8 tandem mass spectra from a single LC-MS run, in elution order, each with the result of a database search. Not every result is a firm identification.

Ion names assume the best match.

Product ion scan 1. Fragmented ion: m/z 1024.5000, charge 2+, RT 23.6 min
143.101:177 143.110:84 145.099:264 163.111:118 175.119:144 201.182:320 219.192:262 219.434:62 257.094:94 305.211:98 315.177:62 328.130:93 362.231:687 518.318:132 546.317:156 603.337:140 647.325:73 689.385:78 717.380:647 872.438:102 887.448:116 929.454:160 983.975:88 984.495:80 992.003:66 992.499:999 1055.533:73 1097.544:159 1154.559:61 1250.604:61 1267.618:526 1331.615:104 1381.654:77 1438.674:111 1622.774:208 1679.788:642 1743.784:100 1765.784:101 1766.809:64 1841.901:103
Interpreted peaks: 175.12 (y1) | 1331.62 (y13) | 362.23 (b1) | 546.32 (b3) | 603.34 (b4) | 717.38 (b5) | 887.45 (b7) | 984.50 (b8) | 1055.53 (b9) | 315.18 (y3-CH4SO) | 647.33 (y6-CH4SO) | 872.44 (y8-CH4SO) | 929.45 (y9-CH4SO) | 1097.54 (y11-CH4SO) | 1154.56 (y12-CH4SO) | 1267.62 (y13-CH4SO) | 1381.65 (y14-CH4SO) | 1438.67 (y15-CH4SO) | 518.32 (a3) | 689.39 (a5) | 992.50 (p-CH4SO++) | 305.21 (intact tag)
Call: (itraq8)-GP(ox)AGNP(ox)GPAGPQGFQGM(ox)R - less likely, 30%; or (itraq8)-GP(ox)AGNP(ox)GPAGP(ox)QGFQGMR - less likely, 5%
The fragments leave the site open.

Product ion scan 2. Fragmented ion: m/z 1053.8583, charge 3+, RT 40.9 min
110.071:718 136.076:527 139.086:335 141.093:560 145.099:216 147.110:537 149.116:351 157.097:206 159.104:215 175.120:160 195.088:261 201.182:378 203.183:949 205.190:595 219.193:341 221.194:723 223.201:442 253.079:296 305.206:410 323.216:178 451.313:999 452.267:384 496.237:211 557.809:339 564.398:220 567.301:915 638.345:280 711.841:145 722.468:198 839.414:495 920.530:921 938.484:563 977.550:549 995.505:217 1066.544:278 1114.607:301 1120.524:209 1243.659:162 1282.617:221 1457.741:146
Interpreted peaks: 451.31 (y1) | 564.40 (y2) | 722.47 (y4) | 920.53 (y6) | 977.55 (y7) | 1114.61 (y8) | 557.81 (y8++) | 1243.66 (y9) | 1457.74 (y11) | 567.30 (b2) | 638.35 (b3) | 839.41 (b5) | 938.48 (b6) | 995.51 (b7) | 1066.54 (b8) | 1282.62 (b10) | 1120.52 (b19++) | 157.10 (VG internal) | 195.09 (HG internal) | 110.07 (imm(H)) | 136.08 (imm(Y))
Call: (itraq8)-FDASNVGATDTGYVDVEHGS(-h2o)ESALK(itraq8) - more likely than not, 65%; or (itraq8)-FDASNVGATDTGYVDVEHGSE(-h2o)SALK(itraq8) - less likely, 20%
The fragments leave the site open.

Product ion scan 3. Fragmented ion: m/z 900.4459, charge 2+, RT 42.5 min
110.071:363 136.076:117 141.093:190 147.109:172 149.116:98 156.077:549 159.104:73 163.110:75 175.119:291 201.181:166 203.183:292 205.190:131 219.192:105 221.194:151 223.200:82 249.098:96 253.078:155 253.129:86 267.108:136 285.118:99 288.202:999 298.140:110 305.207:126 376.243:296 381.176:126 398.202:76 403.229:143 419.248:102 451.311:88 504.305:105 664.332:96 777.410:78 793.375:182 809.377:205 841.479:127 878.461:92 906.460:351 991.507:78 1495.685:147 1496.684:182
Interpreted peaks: 175.12 (y1) | 288.20 (y2) | 403.23 (y3) | 809.38 (y6) | 376.24 (b1) | 504.31 (b2) | 664.33 (b3) | 777.41 (b4) | 991.51 (b6) | 1495.69 (b10-NH3) | 136.08 (imm(Y)) | 1496.68 (b10-NH3 isotope)
Call: (itraq8)-AQC(cam)IVDQYDN(deam)IR - almost certain, 99%

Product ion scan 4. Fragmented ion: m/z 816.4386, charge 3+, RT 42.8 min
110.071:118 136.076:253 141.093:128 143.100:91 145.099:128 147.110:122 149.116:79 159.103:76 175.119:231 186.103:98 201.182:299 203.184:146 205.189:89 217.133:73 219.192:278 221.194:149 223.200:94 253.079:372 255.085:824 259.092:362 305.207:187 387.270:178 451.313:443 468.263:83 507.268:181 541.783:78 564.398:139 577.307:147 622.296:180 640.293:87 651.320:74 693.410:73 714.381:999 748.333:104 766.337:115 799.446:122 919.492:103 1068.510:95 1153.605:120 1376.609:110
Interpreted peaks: 451.31 (y1) | 693.41 (y3) | 1068.51 (y6) | 919.49 (b5) | 541.78 (b6++) | 1153.61 (b7) | 577.31 (b7++) | 136.08 (imm(Y)) | 305.21 (intact tag)
Call: K(itraq8)LEEDYALLEDMNQK(itraq8) - more likely than not, 65%; or (itraq8)-KLEEDYALLEDMNQK(itraq8) - less likely, 10%
The fragments leave the site open.

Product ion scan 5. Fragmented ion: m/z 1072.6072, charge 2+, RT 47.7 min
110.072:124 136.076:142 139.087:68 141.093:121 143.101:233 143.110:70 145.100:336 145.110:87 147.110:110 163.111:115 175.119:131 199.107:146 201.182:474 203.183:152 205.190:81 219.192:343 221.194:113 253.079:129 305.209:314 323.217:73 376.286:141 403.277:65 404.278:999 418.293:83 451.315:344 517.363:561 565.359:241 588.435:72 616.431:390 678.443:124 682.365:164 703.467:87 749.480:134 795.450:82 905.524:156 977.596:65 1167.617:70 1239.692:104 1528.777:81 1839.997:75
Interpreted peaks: 451.32 (y1) | 565.36 (y2) | 678.44 (y3) | 749.48 (y4) | 977.60 (y6) | 1239.69 (y8) | 1528.78 (y11) | 404.28 (b1) | 517.36 (b2) | 616.43 (b3) | 703.47 (b4) | 905.52 (b6) | 1167.62 (b8) | 376.29 (a1) | 588.44 (a3)
Call: (itraq8)-VLVSSN(deam)FDEVALNK(itraq8) - almost certain, 98%

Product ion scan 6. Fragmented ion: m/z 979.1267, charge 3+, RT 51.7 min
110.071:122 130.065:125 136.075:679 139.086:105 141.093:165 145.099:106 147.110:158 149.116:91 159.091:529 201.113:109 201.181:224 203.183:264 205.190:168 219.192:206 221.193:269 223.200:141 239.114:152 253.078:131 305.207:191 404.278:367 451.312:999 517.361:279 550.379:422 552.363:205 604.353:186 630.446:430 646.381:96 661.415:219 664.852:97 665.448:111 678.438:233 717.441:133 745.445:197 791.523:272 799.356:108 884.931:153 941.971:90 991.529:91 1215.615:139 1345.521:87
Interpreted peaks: 451.31 (y1) | 550.38 (y2) | 678.44 (y3) | 791.52 (y4) | 239.11 (b2) | 799.36 (b7) | 1345.52 (b12) | 661.42 (y3-NH3) | 110.07 (imm(H)) | 136.08 (imm(Y)) | 159.09 (imm(W))
Call: THYGGPWGMNEDYATDYWLQVK(itraq8) - highly likely, 90%

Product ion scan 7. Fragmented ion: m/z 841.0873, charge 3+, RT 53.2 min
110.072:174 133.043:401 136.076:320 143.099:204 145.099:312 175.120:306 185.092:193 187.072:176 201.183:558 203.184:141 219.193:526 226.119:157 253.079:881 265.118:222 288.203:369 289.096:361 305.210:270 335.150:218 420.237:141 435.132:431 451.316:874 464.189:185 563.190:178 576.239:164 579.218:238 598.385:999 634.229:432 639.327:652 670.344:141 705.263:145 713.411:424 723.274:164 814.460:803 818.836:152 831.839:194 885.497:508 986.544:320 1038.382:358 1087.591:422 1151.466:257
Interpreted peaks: 451.32 (y1) | 598.39 (y2) | 713.41 (y3) | 814.46 (y4) | 885.50 (y5) | 986.54 (y6) | 1087.59 (y7) | 723.27 (b6) | 1038.38 (b9) | 1151.47 (b10) | 435.13 (b3-H2O) | 563.19 (b4-H2O) | 634.23 (b5-H2O) | 705.26 (b6-H2O) | 265.12 (a2) | 187.07 (EG internal) | 289.10 (C(cam)Q internal) | 133.04 (imm(C(cam))) | 136.08 (imm(Y)) | 305.21 (intact tag)
Call: EYC(cam)QAAEGELVAITTATDFK(itraq8) - almost certain, 99%

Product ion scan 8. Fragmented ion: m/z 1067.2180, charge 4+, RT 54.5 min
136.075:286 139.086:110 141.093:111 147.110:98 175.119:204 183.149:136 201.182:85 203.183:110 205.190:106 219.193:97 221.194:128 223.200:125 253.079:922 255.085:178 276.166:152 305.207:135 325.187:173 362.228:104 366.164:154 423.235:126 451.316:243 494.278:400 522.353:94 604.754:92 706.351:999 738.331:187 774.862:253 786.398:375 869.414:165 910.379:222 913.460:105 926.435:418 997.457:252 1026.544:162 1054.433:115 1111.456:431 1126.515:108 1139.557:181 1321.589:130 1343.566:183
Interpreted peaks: 175.12 (y1) | 276.17 (y2) | 423.24 (y3) | 494.28 (y4) | 706.35 (y6) | 869.41 (y7) | 926.44 (y8) | 997.46 (y9) | 1126.52 (y10) | 1343.57 (y12) | 362.23 (b1) | 738.33 (b4) | 910.38 (b6) | 1054.43 (b8) | 1111.46 (b9) | 1321.59 (b11) | 325.19 (PLN internal) | 136.08 (imm(Y))
Call: (itraq8)-GTC(cam)N(deam)GDSGGPLNLN(deam)GMTYGITSFGSSAGC(cam)EAGYPDAFTR - more likely than not, 80%; or (itraq8)-GTC(cam)N(deam)GDSGGPLNLNGMTYGITSFGSSAGC(cam)EAGYPDAFTR with an M+1 precursor - less likely, 5%
The extra dalton could be deamidation or an isotope peak.

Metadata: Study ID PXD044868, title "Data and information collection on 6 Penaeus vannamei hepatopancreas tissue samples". Taxonomy: Penaeus vannamei. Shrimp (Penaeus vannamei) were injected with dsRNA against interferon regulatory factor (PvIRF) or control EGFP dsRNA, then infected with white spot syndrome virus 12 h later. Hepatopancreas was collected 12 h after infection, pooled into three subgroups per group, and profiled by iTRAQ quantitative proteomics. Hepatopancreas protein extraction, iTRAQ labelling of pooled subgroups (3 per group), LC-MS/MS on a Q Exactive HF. Cleaved with trypsin. The spectra were recorded on Q Exactive HF.